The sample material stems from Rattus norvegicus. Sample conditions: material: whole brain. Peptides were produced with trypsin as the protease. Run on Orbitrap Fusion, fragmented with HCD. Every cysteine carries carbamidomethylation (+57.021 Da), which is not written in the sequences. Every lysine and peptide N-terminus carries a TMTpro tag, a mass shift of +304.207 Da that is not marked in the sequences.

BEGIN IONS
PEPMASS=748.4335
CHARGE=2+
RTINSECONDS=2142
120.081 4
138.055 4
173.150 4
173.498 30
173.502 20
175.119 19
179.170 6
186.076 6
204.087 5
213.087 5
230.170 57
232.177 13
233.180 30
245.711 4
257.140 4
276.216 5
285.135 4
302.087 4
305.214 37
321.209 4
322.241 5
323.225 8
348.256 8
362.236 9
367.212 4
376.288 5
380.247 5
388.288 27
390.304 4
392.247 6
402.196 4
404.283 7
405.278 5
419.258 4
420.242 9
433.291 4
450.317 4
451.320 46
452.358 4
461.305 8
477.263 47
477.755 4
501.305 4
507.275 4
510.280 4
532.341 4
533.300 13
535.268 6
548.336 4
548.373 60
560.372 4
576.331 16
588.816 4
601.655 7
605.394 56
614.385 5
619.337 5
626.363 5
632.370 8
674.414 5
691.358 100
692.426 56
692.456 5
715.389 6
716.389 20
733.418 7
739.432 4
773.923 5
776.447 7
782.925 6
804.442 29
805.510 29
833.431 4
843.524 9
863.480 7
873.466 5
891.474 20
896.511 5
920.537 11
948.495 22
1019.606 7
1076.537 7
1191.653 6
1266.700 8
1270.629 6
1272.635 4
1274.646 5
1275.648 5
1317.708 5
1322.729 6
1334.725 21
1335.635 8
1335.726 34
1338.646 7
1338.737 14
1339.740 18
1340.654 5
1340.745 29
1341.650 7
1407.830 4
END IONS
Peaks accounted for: 691.358 [b4]; 548.373 [y2]; 692.426 [y4]; 605.394 [y3]; 477.263 [b2]; 451.320 [y1]; 305.214 [tag ion]; 805.510 [y5]; 804.442 [b5]; 948.495 [b7]; 891.474 [b6]; 576.331 [b3]; 920.537 [y6]; 362.236 [b1]; 1019.606 [y7]; 863.480 [a6]; 776.447 [a5]; 674.414 [y4-18]; 873.466 [b6-18]; 548.336 [a3]; 739.432 [parent-18^2]; 501.305 [y7-18^2]
Proposed peptides:
* GDVDISGPK, probability 99%
Theoretical neutral mass: 1494.8539 Da | Explained intensity: 46% | Backbone bonds with an ion: 8 of 8 | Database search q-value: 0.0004 | Observed mass: 1494.852 Da